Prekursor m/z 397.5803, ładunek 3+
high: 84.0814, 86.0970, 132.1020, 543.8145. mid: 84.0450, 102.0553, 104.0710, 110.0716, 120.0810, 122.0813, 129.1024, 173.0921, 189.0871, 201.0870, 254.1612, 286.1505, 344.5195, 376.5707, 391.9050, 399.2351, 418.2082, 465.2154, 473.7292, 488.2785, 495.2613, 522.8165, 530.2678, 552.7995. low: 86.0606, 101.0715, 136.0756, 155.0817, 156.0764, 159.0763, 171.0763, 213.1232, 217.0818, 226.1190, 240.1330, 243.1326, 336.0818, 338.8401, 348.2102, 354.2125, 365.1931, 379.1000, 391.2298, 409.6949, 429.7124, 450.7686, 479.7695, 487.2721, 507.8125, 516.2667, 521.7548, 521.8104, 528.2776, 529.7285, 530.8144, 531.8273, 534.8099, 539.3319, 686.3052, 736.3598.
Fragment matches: 84.05 (imm(E-H2O)), 84.08 (imm(K-NH3)), 86.10 (imm(L/I)), 102.06 (imm(E)), 120.08 (imm(F)), 132.10 (y1), 240.13 (b2-H2O), 391.91 (precursor-NH3+++), 399.24 (int(IRE)), 521.81 (b8-NH3++), 522.82 (y8-H2O++), 531.83 (y8++)
Assignment: KEKKIREFI
Estimated confidence: likely
Neutral mass: 1189.719 Da

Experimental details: In terms of species, the sample is from Homo sapiens. Sample conditions: strain: HMy2.C1R transfected with HLA-B*40:02; material: B lymphoblastoid cells; extract: HLA class I-bound peptides (W6/32 immunoaffinity, acid elution). Peptides analyzed as is, no protease digest. The peptide ions were fragmented by HCD; the mass spectrometer was Q Exactive.